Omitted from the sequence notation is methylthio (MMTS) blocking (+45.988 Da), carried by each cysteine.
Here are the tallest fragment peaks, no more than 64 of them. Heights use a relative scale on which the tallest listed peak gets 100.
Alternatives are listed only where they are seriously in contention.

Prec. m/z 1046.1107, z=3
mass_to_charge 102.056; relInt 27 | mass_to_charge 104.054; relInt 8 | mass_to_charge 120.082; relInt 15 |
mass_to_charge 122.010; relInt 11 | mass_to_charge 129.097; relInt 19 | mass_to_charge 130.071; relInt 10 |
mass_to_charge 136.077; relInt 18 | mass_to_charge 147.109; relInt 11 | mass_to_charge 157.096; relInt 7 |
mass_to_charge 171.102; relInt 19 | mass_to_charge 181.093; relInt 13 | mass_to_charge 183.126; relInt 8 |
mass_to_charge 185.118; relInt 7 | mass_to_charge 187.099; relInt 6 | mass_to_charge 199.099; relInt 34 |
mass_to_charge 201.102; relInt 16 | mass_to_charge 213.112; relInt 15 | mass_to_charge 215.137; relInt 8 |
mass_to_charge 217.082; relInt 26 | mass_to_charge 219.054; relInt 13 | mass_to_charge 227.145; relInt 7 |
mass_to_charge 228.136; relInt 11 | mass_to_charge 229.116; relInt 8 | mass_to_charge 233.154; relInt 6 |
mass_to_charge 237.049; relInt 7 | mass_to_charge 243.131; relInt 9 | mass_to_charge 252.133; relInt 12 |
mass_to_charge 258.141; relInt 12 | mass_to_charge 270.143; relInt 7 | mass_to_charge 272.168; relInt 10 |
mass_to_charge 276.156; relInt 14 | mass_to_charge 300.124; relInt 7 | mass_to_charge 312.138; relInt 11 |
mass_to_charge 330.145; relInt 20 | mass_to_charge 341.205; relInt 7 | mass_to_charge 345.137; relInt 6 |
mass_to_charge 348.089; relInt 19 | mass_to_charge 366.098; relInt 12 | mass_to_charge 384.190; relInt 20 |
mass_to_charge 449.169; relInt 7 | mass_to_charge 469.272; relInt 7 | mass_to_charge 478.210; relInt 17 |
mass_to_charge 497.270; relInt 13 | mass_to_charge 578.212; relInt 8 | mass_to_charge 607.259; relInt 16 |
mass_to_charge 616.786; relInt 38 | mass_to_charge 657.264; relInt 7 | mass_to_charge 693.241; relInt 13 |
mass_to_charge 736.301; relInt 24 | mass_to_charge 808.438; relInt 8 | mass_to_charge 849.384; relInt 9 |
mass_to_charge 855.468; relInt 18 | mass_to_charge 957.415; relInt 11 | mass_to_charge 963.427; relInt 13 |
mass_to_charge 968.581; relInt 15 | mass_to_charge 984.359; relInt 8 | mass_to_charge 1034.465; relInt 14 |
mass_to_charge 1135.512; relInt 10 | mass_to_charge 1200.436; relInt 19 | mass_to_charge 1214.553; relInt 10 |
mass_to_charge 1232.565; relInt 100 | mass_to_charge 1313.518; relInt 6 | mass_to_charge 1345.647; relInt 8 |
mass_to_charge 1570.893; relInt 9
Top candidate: MSETEDYQTDICSELLPTANIEESDEK
Conf.: 0.99
Mods: only the fixed ones
Chemical formula: C128H202N30O55S3
Mass error: +0.3 ppm
Intensity explained: 55%
Cleavages seen: 16 of 26
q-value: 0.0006
Order taken from the database: M1-T4, Y7-Q8, T9-D10, C12-L15, S24-D25, E26-K27
Peaks accounted for:
mass_to_charge 102.056; relInt 27; ann immonium E | mass_to_charge 104.054; relInt 8; ann immonium M | mass_to_charge 120.082; relInt 15; ann unknown |
mass_to_charge 122.010; relInt 11; ann unknown | mass_to_charge 129.097; relInt 19; ann unknown | mass_to_charge 130.071; relInt 10; ann unknown |
mass_to_charge 136.077; relInt 18; ann immonium Y | mass_to_charge 147.109; relInt 11; ann unknown | mass_to_charge 157.096; relInt 7; ann unknown |
mass_to_charge 171.102; relInt 19; ann unknown | mass_to_charge 181.093; relInt 13; ann unknown | mass_to_charge 183.126; relInt 8; ann unknown |
mass_to_charge 185.118; relInt 7; ann unknown | mass_to_charge 187.099; relInt 6; ann unknown | mass_to_charge 199.099; relInt 34; ann unknown |
mass_to_charge 201.102; relInt 16; ann unknown | mass_to_charge 213.112; relInt 15; ann unknown | mass_to_charge 215.137; relInt 8; ann unknown |
mass_to_charge 217.082; relInt 26; ann internal SE | mass_to_charge 219.054; relInt 13; ann unknown | mass_to_charge 227.145; relInt 7; ann unknown |
mass_to_charge 228.136; relInt 11; ann internal NI | mass_to_charge 229.116; relInt 8; ann internal DI | mass_to_charge 233.154; relInt 6; ann unknown |
mass_to_charge 237.049; relInt 7; ann unknown | mass_to_charge 243.131; relInt 9; ann unknown | mass_to_charge 252.133; relInt 12; ann internal PTA-H2O |
mass_to_charge 258.141; relInt 12; ann y2-H2O | mass_to_charge 270.143; relInt 7; ann internal PTA | mass_to_charge 272.168; relInt 10; ann unknown |
mass_to_charge 276.156; relInt 14; ann y2 | mass_to_charge 300.124; relInt 7; ann unknown | mass_to_charge 312.138; relInt 11; ann unknown |
mass_to_charge 330.145; relInt 20; ann unknown | mass_to_charge 341.205; relInt 7; ann unknown | mass_to_charge 345.137; relInt 6; ann unknown |
mass_to_charge 348.089; relInt 19; ann unknown | mass_to_charge 366.098; relInt 12; ann unknown | mass_to_charge 384.190; relInt 20; ann internal PTAN |
mass_to_charge 449.169; relInt 7; ann b4 | mass_to_charge 469.272; relInt 7; ann unknown | mass_to_charge 478.210; relInt 17; ann y4 |
mass_to_charge 497.270; relInt 13; ann internal PTANI | mass_to_charge 578.212; relInt 8; ann b5 | mass_to_charge 607.259; relInt 16; ann y5 |
mass_to_charge 616.786; relInt 38; ann y11++ | mass_to_charge 657.264; relInt 7; ann unknown | mass_to_charge 693.241; relInt 13; ann b6 |
mass_to_charge 736.301; relInt 24; ann y6 | mass_to_charge 808.438; relInt 8; ann unknown | mass_to_charge 849.384; relInt 9; ann y7 |
mass_to_charge 855.468; relInt 18; ann unknown | mass_to_charge 957.415; relInt 11; ann unknown | mass_to_charge 963.427; relInt 13; ann y8 |
mass_to_charge 968.581; relInt 15; ann unknown | mass_to_charge 984.359; relInt 8; ann b8 | mass_to_charge 1034.465; relInt 14; ann y9 |
mass_to_charge 1135.512; relInt 10; ann y10 | mass_to_charge 1200.436; relInt 19; ann b10 | mass_to_charge 1214.553; relInt 10; ann y11-H2O |
mass_to_charge 1232.565; relInt 100; ann y11 | mass_to_charge 1313.518; relInt 6; ann b11 | mass_to_charge 1345.647; relInt 8; ann y12 |
mass_to_charge 1570.893; relInt 9; ann unknown

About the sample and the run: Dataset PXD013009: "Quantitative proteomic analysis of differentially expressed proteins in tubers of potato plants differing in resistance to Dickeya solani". Sample organism: Solanum tuberosum. Sample conditions: material: tuber tissue. Digested with trypsin. MS instrument: Q Exactive.